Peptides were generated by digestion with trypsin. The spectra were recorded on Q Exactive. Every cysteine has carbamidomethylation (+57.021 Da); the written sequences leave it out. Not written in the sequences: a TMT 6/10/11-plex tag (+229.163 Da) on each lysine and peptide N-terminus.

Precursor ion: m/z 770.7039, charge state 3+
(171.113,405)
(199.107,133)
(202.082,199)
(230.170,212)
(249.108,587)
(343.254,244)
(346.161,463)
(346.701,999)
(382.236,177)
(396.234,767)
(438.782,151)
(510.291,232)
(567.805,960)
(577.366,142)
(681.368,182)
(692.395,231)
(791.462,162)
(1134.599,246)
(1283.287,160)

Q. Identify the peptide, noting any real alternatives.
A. LPHDVIDDINSGAVECPTE (near certain)

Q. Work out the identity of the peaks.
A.
internal-AV	171.113
internal-PT	199.107
internal-NS	202.082
intact tag	230.170
y(2)	249.108
b(1)	343.254
y(3)	346.161
b(4)++	346.701
b(5)++	396.234
b(7)++	510.291
b(8)++	567.805
b(3)	577.366
b(10)++	681.368
b(4)	692.395
b(5)	791.462
b(8)	1134.599